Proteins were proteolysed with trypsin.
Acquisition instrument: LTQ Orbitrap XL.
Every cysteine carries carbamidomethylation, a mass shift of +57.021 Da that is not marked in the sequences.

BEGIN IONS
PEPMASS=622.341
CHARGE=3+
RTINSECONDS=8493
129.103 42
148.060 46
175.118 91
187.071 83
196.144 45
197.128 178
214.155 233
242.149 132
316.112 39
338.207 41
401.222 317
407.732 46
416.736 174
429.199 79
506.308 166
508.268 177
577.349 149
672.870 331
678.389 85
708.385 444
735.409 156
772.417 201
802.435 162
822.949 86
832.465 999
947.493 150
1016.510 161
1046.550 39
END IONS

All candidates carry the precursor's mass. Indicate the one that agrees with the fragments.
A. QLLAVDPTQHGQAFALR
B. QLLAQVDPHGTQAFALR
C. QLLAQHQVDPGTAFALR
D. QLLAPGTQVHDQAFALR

C, i.e. QLLAQHQVDPGTAFALR. The matched b and y ions number 4 for A, 4 for B, 9 for C and 4 for D.

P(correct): 0.99
Peak assignments: 175.118 y1, 506.308 y4, 577.349 y5, 678.389 y6, 735.409 y7, 832.465 y8, 416.736 y8^2, 947.493 y9, 242.149 b2, 407.732 y8-H2O^2, 338.207 b3-NH3, 401.222 b7-H2O^2, 1016.510 b9-NH3, 508.268 b9-H2O^2, 214.155 a2